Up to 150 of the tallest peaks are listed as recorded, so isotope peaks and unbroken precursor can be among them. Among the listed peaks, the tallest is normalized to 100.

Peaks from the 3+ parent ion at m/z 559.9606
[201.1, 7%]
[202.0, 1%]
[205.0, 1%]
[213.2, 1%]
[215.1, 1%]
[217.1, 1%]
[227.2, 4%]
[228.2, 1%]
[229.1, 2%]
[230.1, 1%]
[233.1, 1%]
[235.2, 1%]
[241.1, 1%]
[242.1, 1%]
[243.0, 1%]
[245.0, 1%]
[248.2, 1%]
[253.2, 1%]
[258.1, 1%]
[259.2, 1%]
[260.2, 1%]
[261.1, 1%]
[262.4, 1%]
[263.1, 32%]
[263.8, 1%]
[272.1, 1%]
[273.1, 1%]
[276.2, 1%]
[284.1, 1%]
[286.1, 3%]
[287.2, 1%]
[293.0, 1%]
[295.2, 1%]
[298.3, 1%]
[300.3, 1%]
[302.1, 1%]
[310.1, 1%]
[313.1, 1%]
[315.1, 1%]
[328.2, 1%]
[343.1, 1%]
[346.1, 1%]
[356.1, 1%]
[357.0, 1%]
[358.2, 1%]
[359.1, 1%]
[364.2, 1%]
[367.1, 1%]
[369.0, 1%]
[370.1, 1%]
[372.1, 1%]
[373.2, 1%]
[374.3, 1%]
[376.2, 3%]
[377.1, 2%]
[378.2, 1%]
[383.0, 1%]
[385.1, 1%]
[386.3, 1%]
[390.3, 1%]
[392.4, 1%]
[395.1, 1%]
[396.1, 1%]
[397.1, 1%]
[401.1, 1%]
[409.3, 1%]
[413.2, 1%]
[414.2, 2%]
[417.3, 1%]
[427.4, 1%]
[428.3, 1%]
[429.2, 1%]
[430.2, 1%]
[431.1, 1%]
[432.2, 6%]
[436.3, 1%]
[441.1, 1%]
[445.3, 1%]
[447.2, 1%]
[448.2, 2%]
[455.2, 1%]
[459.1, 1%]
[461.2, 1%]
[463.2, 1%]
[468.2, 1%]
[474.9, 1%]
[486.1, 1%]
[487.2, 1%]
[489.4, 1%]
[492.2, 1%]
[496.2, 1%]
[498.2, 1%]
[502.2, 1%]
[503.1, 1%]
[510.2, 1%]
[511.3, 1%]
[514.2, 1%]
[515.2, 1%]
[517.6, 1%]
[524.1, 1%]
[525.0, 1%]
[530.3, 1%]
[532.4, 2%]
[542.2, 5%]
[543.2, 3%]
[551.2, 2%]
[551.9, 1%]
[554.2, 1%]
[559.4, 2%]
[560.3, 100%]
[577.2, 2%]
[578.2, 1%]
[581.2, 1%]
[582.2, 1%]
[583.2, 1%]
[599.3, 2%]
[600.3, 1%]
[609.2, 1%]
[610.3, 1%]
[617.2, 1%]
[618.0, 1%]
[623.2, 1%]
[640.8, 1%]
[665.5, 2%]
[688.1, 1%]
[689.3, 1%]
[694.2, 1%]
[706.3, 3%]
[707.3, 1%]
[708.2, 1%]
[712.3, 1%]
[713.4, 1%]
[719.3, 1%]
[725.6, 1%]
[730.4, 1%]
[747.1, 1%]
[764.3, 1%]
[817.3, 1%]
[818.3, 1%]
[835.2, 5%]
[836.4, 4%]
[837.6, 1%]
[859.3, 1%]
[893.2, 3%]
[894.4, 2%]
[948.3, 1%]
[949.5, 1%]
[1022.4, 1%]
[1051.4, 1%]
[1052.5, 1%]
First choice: LLTMASLIEEEATEK
Confidence: very strong
Alternative assignments: none in contention
Formula: C72H124N16O27S
Precursor mass error: +3.4 ppm
Intensity explained: 8%
From protein: Endolytic murein transglycosylase (mltG, O34758)
Observed mass: 1676.860 Da
Peak labels: 448.2 (y4) | 577.2 (y5 +E) | 706.3 (y6 +E) | 835.2 (y7 +E) | 227.2 (b2 +LL) | 328.2 (b3 +T) | 530.3 (b5 +MA) | 730.4 (b7 +SL) | 542.2 (b10-18^2+) | 578.2 (y5 isotope) | 707.3 (y6 isotope)

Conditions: Taxonomy: Bacillus subtilis subsp. subtilis NCIB 3610 = ATCC 6051 = DSM 10. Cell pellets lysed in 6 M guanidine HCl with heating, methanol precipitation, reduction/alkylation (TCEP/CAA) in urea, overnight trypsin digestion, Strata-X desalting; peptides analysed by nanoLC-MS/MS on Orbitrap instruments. The proteins were cleaved with trypsin. Fragmentation was done with HCD. MS2 resolution: low (0.5 m/z tolerance).